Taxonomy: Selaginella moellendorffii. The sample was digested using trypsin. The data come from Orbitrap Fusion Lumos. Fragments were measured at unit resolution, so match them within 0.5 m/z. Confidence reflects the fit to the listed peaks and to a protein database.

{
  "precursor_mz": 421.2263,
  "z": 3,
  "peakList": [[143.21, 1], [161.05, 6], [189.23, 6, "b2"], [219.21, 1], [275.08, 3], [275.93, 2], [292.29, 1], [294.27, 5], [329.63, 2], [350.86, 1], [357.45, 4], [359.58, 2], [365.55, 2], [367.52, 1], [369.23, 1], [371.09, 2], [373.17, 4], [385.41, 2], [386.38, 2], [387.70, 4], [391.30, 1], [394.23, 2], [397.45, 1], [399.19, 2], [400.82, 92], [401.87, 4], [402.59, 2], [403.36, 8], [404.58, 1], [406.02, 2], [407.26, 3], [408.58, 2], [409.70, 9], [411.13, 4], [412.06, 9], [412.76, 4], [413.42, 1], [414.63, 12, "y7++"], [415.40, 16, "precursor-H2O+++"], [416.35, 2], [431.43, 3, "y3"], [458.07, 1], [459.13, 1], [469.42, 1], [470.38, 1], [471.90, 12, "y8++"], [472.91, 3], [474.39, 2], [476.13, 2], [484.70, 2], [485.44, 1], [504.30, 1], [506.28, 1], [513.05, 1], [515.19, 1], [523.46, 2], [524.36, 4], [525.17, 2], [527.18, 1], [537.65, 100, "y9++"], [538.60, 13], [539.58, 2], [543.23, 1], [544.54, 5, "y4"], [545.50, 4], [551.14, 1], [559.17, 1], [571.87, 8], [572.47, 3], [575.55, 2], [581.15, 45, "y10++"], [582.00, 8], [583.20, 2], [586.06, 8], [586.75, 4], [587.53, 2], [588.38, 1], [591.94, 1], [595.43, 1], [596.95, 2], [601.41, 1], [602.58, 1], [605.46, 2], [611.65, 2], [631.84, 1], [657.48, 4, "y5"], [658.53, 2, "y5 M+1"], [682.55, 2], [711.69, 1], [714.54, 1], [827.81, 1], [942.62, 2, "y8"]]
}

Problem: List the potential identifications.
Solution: TSMDGLLLHFK
How sure: very high, 99%

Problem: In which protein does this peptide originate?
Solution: 4-hydroxy-tetrahydrodipicolinate synthase (SELMODRAFT_117275, D8SHN4), residues 176 to 186 (shared; other genes: 1).

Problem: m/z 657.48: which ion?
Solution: Identity of m/z 657.48: y5 - the last 5 residues (LLHFK), charge 1+.

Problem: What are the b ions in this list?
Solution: b2.

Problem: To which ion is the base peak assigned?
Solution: m/z 537.65 is assigned as y9++, that is, the last 9 residues (MDGLLLHFK), charge 2+.